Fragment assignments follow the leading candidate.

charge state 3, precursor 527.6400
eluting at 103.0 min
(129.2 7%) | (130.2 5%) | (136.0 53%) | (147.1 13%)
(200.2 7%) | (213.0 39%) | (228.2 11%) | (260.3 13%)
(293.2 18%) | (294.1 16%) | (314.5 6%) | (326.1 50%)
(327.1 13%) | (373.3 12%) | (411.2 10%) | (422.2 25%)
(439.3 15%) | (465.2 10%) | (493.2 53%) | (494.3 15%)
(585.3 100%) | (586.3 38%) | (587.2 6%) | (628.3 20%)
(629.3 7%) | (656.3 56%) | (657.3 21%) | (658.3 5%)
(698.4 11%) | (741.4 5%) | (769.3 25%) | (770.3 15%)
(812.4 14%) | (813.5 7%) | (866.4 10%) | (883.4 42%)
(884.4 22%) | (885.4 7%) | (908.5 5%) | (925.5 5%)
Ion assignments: 136.0 [imm(Y)], 147.1 [y1], 260.3 [y2], 293.2 [y5^2], 373.3 [y3], 422.2 [b4], 465.2 [a5], 493.2 [b5], 494.3 [b5 13C], 585.3 [y5], 586.3 [y5 13C], 628.3 [a6], 656.3 [b6], 657.3 [b6 13C], 698.4 [y6], 741.4 [a7], 769.3 [b7], 770.3 [b7 13C], 812.4 [y7], 813.5 [y7 13C], 883.4 [b8], 884.4 [b8 13C], 908.5 [y8-NH3], 925.5 [y8]
Candidate sequences: {"PPVQAYLNIPDIIK": "very strong"}
PTMs: none
Chemical formula: C75H121N17O20
Monoisotopic mass: 1579.8974 Da
Error: +0.5 ppm
Backbone bonds with an ion: 9 of 13
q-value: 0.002
From protein: Pyruvate carboxylase (LOC108715122, A0A1L8GCZ4)
Residues: 91-104
Residues the ladder does not order: P1-Q4, P10-D11

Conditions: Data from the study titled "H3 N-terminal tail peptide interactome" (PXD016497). Material from Xenopus laevis was analysed. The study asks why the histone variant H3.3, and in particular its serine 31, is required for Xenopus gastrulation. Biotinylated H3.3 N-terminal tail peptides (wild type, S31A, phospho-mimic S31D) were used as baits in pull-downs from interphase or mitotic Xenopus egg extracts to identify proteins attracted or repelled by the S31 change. The sample: material: egg extract; extract: biotinylated H3.3 N-terminal tail peptide pull-down, streptavidin beads. Digestion was done with trypsin. Spectra were recorded on Orbitrap Fusion using HCD fragmentation. MS2 resolution: low (0.5 m/z tolerance).